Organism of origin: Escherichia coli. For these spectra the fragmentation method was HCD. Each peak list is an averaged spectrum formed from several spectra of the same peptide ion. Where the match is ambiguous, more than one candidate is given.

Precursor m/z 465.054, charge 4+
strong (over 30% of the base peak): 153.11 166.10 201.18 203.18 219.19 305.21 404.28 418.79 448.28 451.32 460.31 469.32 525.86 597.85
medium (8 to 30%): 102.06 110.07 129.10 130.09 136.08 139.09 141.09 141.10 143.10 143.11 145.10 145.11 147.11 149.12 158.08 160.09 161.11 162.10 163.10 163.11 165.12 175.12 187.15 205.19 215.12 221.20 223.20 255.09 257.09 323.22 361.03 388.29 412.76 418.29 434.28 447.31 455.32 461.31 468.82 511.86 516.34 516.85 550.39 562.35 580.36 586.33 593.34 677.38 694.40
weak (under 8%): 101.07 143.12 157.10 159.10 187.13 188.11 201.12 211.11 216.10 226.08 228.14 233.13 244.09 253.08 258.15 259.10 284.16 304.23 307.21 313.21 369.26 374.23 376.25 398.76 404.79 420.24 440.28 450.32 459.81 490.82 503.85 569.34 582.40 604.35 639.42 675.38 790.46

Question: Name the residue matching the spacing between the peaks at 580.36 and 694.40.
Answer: The step is 114.04; asparagine (N) has residue mass 114.04 and matches it.

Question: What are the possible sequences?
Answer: (+304.21)-VK(+304.21)TLLNEK(+304.21) - 99%

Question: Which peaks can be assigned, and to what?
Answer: y1 (451.32) | b3(2+) (469.32) | b2(2+) (418.79) | intact tag (305.21) | b3-H2O(2+) (460.31) | b4(2+) (525.86) | b1 (404.28) | immonium E (102.06) | y3 (694.40) | y3-NH3 (677.38) | y2 (580.36) | y2-H2O (562.35) | b4-H2O(2+) (516.85) | b5(2+) (582.40) | y4-NH3 (790.46) | b6(2+) (639.42)

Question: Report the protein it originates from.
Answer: Large ribosomal subunit protein uL29 (rpmC, P0A7M6), residues 53 to 60.

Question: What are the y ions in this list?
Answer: y1, y2 and y3.

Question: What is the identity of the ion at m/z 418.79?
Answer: m/z 418.79 represents b2(2+), namely the first 2 residues (VK), charge 2+.

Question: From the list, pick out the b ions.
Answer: b1, b2, b3, b4, b5 and b6.